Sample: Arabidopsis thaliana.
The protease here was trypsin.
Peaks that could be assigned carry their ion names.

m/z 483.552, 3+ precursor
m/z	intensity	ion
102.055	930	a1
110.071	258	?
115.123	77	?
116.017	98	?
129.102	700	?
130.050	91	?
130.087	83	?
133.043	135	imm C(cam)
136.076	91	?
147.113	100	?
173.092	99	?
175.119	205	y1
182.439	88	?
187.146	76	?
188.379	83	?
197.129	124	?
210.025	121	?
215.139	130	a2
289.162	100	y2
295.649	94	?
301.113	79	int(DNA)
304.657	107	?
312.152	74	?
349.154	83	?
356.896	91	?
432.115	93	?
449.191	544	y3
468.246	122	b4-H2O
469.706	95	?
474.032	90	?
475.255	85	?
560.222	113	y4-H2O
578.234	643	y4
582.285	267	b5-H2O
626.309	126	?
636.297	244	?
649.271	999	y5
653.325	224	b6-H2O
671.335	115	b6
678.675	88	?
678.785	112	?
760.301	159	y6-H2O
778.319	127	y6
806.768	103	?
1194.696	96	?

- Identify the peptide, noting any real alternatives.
  ELKDNAEAEC[Carbamidomethyl]NR
Assignment confidence: 0.99

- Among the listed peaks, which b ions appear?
  b6.

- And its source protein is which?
  Sporulation-specific protein (At1g22060, F4HZS8), residues 1551 to 1562; the same sequence is also encoded elsewhere (other genes: 3).

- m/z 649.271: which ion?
  The ion y5 gives the peak at m/z 649.271; it corresponds to the last 5 residues (AECNR), charge 1+.

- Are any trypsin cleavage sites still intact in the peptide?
  1; cleavage was missed after K3.